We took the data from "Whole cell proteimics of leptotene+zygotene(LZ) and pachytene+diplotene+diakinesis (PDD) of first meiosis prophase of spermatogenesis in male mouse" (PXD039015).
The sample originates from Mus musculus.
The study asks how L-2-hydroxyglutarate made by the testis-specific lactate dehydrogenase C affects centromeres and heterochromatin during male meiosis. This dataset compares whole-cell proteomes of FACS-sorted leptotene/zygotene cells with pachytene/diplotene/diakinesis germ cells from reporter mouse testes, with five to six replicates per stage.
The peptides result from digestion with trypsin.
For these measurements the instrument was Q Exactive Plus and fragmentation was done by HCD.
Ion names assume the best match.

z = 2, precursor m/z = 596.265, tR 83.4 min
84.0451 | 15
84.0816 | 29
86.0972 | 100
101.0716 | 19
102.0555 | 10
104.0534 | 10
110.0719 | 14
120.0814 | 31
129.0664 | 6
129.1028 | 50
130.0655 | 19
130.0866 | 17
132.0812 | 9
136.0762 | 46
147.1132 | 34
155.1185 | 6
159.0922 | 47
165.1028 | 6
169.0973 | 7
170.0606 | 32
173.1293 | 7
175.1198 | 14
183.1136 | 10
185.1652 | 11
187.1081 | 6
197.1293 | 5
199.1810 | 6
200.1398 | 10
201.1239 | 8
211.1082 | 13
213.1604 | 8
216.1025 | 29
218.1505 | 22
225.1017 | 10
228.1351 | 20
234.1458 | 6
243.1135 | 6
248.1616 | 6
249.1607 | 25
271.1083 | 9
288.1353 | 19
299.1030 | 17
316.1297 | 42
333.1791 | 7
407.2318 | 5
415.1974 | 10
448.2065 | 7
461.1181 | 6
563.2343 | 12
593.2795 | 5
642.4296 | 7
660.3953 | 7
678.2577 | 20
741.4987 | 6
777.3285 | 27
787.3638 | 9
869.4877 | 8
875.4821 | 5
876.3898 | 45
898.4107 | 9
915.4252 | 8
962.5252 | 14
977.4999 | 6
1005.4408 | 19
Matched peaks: y1 +K at 147.1132, y2 +A at 218.1505, y3 +D at 333.1791, y4 +D at 448.2065, y5 +D at 563.2343, y6 +D at 678.2577, y7 +V at 777.3285, y8 +V at 876.3898, y9 +E at 1005.4408, b2 +WE at 316.1297, b3 +V at 415.1974, y1-H2O at 129.1028, y1-NH3 at 130.0866, y2-H2O at 200.1398, y2-NH3 at 201.1239, a2 at 288.1353, DDDD internal at 461.1181, E-H2O immonium at 84.0451, K-NH3 immonium at 84.0816, E immonium at 102.0555, W immonium at 159.0922
Rank 1: WEVVDDDDAK
Match confidence: 0.99
Mods: none | Matched intensity: 43% | Backbone bonds with an ion: 9 of 9 | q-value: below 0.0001 | Protein match: Transcription initiation factor TFIID subunit 7-like (Taf7l, Q9D3R9) | Protein positions: 289-298